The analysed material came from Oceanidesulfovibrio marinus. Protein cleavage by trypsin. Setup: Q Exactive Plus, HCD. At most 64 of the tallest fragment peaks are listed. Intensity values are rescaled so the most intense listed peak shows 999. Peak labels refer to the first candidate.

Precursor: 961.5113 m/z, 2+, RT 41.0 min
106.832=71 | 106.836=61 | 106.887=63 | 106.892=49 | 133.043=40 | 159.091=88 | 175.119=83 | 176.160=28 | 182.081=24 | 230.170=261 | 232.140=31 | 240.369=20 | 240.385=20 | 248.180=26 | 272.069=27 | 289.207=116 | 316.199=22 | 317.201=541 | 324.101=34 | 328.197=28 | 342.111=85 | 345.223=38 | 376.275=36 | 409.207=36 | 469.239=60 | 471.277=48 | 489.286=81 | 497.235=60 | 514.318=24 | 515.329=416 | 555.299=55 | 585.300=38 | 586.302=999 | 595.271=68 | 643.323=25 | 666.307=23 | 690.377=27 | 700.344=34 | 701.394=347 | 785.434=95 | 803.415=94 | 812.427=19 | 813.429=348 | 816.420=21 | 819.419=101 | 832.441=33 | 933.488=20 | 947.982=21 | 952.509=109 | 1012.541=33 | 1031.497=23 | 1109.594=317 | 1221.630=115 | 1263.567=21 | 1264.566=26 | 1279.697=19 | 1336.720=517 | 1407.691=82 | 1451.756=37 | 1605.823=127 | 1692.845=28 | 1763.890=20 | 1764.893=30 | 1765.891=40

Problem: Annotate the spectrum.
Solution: 175.12: y1, 230.17: whole tag, 232.14: y2, 289.21: a1, 317.20: b1, 328.20: y3-NH3, 345.22: y3, 409.21: int. PPVD, 471.28: b3, 497.24: int. PGN[+0.9840]GGL, 515.33: y5, 555.30: y11²⁺, 586.30: b4, 595.27: int. PPVDAD, 643.32: b5, 700.34: b6, 701.39: y7, 785.43: a7, 803.42: y17²⁺, 813.43: b7, 816.42: y8, 952.51: precursor-H2O²⁺, 1012.54: y10, 1109.59: y11, 1221.63: b11, 1279.70: y13, 1336.72: y14, 1407.69: b13, 1451.76: y15, 1605.82: y17

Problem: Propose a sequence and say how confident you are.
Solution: [+229.1629]-SPGN[+0.9840]GGLPPVDADAVLGR
Est. probability: 99%

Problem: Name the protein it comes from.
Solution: N-acetylneuraminate synthase (DQK91_17495, A0A6P1ZDG4), residues 315 to 332 (other genes whose proteins hold it: 1).

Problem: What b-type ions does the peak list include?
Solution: b1, b3, b4, b5, b6, b7, b11 and b13.

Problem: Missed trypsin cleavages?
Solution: No site was missed.

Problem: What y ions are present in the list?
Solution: y1, y2, y3, y5, y7, y8, y10, y11, y13, y14, y15 and y17.